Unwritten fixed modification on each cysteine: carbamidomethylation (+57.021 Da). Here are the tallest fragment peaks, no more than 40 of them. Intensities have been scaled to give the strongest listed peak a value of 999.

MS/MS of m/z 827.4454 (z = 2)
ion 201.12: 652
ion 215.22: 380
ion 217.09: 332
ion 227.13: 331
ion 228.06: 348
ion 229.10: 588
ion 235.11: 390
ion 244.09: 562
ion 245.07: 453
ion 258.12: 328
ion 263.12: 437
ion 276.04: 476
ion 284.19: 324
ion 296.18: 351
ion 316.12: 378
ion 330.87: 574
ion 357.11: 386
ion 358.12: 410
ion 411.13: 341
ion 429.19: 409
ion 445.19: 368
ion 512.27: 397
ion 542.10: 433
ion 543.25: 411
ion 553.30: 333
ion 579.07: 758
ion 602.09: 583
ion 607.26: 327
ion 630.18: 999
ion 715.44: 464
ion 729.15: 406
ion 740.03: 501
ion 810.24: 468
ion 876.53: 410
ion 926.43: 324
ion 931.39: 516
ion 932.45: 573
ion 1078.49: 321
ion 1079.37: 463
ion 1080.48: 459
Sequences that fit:
  LSLDFFSELGTLSPK, probability 0.99
Modifications: none | Theoretical neutral mass: 1652.8661 Da | Intensity explained: 31% | Organism: Bacillus subtilis | Precursor neutral mass: 1652.876 Da | Residues whose order the peaks leave open: L1-S2, L3-D4, G10-L12, P14-K15
Ions assigned: 244.09 y2, 330.87 y3, 602.09 y6, 715.44 y7, 358.12 y7++, 931.39 y9, 1078.49 y10, 201.12 b2, 429.19 b4, 810.24 b7, 296.18 b3-H2O, 411.13 b4-H2O

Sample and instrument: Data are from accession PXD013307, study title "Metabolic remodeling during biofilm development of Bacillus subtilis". Material from Bacillus subtilis subsp. subtilis NCIB 3610 = ATCC 6051 = DSM 10 was analysed. The proteins had been digested by trypsin. Fragmentation | HCD. Expect fragment mass errors of up to 0.5 m/z.